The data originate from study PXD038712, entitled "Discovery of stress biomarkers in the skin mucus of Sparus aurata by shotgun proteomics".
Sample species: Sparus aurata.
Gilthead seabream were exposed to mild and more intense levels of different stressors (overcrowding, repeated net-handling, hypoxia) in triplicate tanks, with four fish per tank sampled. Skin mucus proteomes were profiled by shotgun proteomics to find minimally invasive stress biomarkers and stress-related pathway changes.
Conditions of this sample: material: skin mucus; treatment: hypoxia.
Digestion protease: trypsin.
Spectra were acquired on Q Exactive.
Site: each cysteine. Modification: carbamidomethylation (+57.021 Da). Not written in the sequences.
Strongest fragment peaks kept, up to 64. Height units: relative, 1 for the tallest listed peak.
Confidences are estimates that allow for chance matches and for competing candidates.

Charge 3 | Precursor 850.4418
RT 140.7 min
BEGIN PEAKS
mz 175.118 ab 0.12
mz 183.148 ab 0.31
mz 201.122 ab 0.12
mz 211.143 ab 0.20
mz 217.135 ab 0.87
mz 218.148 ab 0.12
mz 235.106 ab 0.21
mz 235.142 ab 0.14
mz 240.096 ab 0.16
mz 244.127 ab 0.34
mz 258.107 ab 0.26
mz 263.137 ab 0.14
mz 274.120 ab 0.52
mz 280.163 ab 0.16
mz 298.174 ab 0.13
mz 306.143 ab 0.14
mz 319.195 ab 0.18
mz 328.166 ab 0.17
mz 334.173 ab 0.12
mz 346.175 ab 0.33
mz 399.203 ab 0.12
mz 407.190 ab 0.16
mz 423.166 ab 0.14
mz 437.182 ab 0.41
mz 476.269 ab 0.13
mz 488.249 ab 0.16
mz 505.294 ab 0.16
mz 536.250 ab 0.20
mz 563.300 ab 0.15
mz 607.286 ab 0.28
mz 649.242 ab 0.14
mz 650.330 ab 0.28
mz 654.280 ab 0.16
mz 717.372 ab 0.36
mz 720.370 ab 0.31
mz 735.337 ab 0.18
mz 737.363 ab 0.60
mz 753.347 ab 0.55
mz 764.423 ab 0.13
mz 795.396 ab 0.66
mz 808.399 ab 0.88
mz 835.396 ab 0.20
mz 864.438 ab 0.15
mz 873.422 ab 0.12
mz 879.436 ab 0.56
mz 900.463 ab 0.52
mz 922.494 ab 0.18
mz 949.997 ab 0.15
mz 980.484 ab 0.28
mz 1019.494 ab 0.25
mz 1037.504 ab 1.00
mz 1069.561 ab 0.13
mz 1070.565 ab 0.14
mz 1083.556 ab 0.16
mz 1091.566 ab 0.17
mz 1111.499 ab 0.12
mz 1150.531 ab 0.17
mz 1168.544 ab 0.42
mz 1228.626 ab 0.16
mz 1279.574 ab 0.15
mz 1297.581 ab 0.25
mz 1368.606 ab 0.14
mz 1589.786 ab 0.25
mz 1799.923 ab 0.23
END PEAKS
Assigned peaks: 201.122 -> y2-NH3; 217.135 -> a2; 218.148 -> y2; 244.127 -> int. TAA; 306.143 -> int. AAY; 319.195 -> y3; 328.166 -> b3-H2O; 334.173 -> int. AYV; 346.175 -> b3; 399.203 -> b4-H2O; 407.190 -> int. TAAY; 488.249 -> b5; 505.294 -> y5; 717.372 -> y7; 795.396 -> y14++; 864.438 -> y8; 900.463 -> y16++; 949.997 -> y17++; 1091.566 -> y10; 1228.626 -> y11; 1589.786 -> y14; 1799.923 -> y16
Interpretation: MITAAYVPLPTYHNLFPDSVTAK [99%]
PTMs: none | Formula: C119H181N27O33S | Calculated mass: 2548.3036 Da | Bond coverage: 12 of 22 | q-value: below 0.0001 | From protein: RNA-binding protein 39 (RBM39, A0A671XHN3) | Location: 470-492 | Taxon: Sparus aurata | Residues whose order the peaks leave open: M1-T3, P8-L9, P10-Y12, N14-L15, P17-D18, S19-V20, A22-K23